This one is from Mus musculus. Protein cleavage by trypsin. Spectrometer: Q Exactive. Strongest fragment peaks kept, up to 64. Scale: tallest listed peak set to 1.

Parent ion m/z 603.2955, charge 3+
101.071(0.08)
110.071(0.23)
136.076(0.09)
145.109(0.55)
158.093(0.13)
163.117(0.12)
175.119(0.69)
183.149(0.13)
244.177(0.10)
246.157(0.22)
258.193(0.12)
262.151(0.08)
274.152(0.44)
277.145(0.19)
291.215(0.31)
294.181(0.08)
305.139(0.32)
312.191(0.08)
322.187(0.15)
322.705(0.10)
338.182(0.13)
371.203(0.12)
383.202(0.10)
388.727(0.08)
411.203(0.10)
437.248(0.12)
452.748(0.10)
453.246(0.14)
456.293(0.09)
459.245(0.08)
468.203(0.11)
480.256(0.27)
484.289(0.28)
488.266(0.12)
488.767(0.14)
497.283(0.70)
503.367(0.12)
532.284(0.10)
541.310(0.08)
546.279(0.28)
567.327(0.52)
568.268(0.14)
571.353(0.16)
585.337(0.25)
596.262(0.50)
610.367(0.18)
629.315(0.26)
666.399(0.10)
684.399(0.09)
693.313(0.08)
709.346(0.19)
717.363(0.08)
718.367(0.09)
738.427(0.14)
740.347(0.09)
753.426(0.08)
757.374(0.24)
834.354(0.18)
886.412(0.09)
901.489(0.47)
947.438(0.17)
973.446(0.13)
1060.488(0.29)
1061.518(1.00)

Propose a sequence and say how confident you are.
[+144.1021]-EPITVSSEQM[+15.9949]SHFR - firm, 99%

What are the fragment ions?
  175.119 y(1)
  322.187 y(2)
  459.245 y(3)
  546.279 y(4)
  693.313 y(5)
  274.152 b(1)
  371.203 b(2)
  484.289 b(3)
  585.337 b(4)
  684.399 b(5)
  158.093 y(1)-NH3
  629.315 y(5)-CH4SO
  757.374 y(6)-CH4SO
  886.412 y(7)-CH4SO
  973.446 y(8)-CH4SO
  567.327 b(4)-H2O
  666.399 b(5)-H2O
  753.426 b(6)-H2O
  246.157 a(1)
  456.293 a(3)
  294.181 int PIT-H2O
  312.191 int PIT
  101.071 imm Q
  110.071 imm H
  145.109 whole tag